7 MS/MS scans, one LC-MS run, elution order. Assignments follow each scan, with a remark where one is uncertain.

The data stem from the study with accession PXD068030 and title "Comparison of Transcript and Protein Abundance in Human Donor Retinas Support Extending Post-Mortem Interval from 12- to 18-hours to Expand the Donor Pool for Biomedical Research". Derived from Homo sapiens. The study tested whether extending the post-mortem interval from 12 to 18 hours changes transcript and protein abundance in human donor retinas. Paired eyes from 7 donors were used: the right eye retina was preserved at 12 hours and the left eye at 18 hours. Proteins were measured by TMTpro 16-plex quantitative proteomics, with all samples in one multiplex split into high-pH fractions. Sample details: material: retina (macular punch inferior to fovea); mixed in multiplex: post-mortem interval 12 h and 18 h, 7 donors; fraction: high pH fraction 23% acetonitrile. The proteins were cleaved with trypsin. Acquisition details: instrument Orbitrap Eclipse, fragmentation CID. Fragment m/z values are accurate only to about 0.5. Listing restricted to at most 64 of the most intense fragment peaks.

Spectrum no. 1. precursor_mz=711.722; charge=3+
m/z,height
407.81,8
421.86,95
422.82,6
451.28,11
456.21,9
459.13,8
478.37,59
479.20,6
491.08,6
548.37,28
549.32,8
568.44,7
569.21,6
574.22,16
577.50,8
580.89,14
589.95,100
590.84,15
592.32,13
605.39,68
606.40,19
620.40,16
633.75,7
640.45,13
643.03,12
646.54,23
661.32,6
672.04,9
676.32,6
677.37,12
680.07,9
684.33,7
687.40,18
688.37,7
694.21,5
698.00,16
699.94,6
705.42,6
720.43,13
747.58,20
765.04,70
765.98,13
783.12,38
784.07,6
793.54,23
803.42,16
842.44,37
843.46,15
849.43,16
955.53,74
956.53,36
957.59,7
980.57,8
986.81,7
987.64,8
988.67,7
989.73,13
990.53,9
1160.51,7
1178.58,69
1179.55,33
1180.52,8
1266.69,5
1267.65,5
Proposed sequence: (+304.21)-GETIHIPTMEN(+0.98)GPK(+304.21)
Probability: 99%
Fragment annotation: 421.86: b5(2+) | 451.28: y1 | 478.37: b6(2+) | 548.37: y2 | 549.32: y2+i | 568.44: b8-18(2+) | 574.22: b3-18 | 577.50: b8(2+) | 580.89: y8-18(2+) | 589.95: y8(2+) | 592.32: b3 | 605.39: y3 | 606.40: y3+i | 643.03: b9(2+) | 646.54: y9(2+) | 677.37: a4 | 687.40: b4-18 | 688.37: b4-18+i | 705.42: b4 | 720.43: y4 | 765.04: b11(2+) | 793.54: b12(2+) | 842.44: b5 | 843.46: b5+i | 849.43: y5 | 955.53: b6 | 956.53: b6+i | 980.57: y6 | 1178.58: y8 | 1179.55: y8+i | 1266.69: b9-18 | 1267.65: b9-18+i

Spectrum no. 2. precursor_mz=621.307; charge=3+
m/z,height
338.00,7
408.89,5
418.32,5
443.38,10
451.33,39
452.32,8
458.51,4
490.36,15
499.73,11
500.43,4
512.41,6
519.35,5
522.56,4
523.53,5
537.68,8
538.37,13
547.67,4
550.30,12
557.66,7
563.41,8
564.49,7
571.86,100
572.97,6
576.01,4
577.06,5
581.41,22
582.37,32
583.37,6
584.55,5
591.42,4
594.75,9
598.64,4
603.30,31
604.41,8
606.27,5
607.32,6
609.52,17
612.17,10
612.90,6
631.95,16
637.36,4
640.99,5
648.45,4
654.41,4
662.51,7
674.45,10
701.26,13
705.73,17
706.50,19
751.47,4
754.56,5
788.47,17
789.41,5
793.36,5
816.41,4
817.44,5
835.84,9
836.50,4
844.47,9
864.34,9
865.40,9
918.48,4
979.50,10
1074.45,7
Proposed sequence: (+304.21)-NALANPLYC(+47.98)PDYR
Probability: 90%
Fragment annotation: 443.38: b6(2+) | 490.36: b2 | 499.73: b7(2+) | 537.68: y8(2+) | 550.30: y4 | 581.41: b8(2+) | 594.75: y9(2+) | 603.30: b3 | 604.41: b3+i | 674.45: b4 | 701.26: y5 | 705.73: b10(2+) | 788.47: b5 | 789.41: b5+i | 844.47: b12(2+) | 864.34: y6 | 1074.45: y8

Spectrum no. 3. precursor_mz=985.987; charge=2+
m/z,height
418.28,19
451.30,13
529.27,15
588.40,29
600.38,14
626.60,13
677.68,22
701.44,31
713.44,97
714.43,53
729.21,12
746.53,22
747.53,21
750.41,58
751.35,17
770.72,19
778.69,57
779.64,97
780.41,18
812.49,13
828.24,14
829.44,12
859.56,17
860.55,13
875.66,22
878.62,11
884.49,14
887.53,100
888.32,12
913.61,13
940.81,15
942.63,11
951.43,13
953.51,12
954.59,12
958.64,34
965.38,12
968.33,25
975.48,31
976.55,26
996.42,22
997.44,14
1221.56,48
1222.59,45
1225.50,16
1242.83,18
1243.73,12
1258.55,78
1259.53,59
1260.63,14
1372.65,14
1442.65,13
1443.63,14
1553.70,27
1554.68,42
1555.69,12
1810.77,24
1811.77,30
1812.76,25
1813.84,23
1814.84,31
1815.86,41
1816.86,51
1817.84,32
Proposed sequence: (+304.21)-LGC(+57.02)DMDFDIAGPSIR
Probability: 99%
Fragment annotation: 418.28: b1 | 529.27: y5 | 600.38: y6 | 713.44: y7 | 714.43: y7+i | 750.41: b4 | 751.35: b4+i | 975.48: y9 | 996.42: b6 | 997.44: b6+i | 1221.56: y11 | 1222.59: y11+i | 1258.55: b8 | 1259.53: b8+i | 1442.65: b10 | 1443.63: b10+i | 1553.70: y14

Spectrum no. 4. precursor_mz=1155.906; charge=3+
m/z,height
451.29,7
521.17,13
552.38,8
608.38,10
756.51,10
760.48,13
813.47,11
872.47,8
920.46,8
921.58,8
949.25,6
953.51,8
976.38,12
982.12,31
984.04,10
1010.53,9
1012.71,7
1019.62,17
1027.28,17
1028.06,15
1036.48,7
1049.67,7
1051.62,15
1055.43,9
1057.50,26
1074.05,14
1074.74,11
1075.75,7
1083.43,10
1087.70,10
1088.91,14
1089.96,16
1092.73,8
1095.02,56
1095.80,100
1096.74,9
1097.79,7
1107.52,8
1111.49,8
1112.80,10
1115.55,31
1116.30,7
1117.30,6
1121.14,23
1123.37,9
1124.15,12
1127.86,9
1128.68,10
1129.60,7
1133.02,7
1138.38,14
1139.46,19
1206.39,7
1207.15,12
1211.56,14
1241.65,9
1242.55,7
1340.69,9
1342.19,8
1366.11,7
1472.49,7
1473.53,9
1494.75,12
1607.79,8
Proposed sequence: (+304.21)-DTSPGSAYQEGGGLYALGLIHANHGGDIIDY
Probability: 90%
Fragment annotation: 521.17: b2 | 608.38: b3 | 756.51: b13(2+) | 920.46: b7 | 953.51: y28(3+) | 982.12: b27(3+) | 1019.62: b28(3+) | 1057.50: y10-17 or b29(3+) | 1083.43: b8 | 1095.80: b30(3+) | 1127.86: y22(2+) or b20(2+) | 1211.56: y11 or b9 | 1340.69: b10 | 1472.49: b27(2+) | 1473.53: y29(2+) | 1494.75: y14

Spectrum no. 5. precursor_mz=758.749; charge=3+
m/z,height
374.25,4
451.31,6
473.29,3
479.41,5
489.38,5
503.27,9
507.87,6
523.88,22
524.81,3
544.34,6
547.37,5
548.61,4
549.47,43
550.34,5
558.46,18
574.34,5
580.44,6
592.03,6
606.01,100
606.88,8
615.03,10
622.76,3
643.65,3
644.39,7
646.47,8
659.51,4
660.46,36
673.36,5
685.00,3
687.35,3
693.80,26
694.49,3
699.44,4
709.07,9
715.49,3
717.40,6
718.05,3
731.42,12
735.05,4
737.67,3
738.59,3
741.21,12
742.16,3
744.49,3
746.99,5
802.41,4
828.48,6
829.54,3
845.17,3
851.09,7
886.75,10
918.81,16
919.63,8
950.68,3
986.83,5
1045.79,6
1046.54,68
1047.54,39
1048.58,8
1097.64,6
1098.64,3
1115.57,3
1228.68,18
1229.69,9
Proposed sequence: (+304.21)-IAPLEEGTLPFN(+0.98)LAEAQR
Probability: 95%
Fragment annotation: 374.25: y3 | 489.38: b2 | 503.27: y4 | 523.88: y9(2+) | 558.46: a3 or b8(2+) | 574.34: y5 | 580.44: y10(2+) | 606.01: b9-18(2+) | 615.03: b9(2+) | 659.51: y12(2+) | 687.35: y6 | 699.44: b4 | 802.41: y7 | 828.48: b5 | 829.54: b5+i | 845.17: y15(2+) | 851.09: b13(2+) | 886.75: b14(2+) | 1046.54: y9 | 1047.54: y9+i | 1097.64: b8-18 | 1098.64: b8-18+i | 1115.57: b8 | 1228.68: b9 | 1229.69: b9+i

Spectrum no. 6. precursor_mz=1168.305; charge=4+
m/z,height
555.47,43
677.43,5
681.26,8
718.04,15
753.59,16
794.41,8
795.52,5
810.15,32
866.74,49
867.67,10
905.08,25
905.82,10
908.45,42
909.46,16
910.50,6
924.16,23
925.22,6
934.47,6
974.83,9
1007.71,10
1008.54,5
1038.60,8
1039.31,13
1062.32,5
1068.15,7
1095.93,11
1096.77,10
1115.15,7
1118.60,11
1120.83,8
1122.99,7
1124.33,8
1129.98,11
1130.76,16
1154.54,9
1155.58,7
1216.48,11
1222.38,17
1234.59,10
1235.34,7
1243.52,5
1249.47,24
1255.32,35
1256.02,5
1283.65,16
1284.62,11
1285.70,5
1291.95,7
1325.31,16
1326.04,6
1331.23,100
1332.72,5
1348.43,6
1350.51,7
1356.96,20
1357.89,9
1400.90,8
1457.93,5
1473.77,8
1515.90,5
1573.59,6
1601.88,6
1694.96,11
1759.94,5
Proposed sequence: (+304.21)-TASIK(+304.21)PEVALLDTQDMENM(+15.99)SDDDGWEFVNLGDQQSF
Probability: 55%
Other candidates: (+304.21)-TASIK(+304.21)PEVALLDTQDM(+15.99)ENMSDDDGWEFVNLGDQQSF 45%
Fragment annotation, assuming the first: 555.47: b5(2+) | 677.43: b4 | 681.26: y6 | 718.04: b8(2+) | 753.59: b9(2+) | 794.41: y7 | 795.52: y7+i | 810.15: b10(2+) | 866.74: b11(2+) | 908.45: y8 | 909.46: y8+i | 924.16: b12(2+) | 974.83: b13(2+) | 1007.71: y9 | 1008.54: y9+i | 1038.60: b14(2+) | 1154.54: y10 | 1155.58: y10+i | 1283.65: y11 | 1284.62: y11+i | 1356.96: b19(2+) | 1457.93: b21(2+)

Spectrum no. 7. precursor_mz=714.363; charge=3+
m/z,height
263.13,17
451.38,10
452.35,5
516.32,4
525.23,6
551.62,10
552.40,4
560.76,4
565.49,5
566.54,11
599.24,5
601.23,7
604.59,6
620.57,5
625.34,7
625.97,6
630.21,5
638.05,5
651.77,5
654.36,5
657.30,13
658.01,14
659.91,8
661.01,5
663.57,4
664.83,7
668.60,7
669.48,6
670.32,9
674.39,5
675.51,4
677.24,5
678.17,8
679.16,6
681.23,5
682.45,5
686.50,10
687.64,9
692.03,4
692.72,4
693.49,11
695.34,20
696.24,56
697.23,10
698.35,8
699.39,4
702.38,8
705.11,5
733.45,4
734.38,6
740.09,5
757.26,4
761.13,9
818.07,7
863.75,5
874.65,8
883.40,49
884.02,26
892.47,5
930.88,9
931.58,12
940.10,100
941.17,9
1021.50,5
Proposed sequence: (+304.21)-VTDIDNSAESAINMLPF
Probability: 90%
Fragment annotation: 263.13: y2 | 625.34: b9(2+) | 659.91: b10-18(2+) | 695.34: b11-18(2+) | 733.45: b4 | 734.38: y6 | 761.13: b12(2+) | 818.07: b13(2+) | 883.40: b14(2+) | 892.47: y8 | 930.88: b15-18(2+) | 940.10: b15(2+) | 1021.50: y9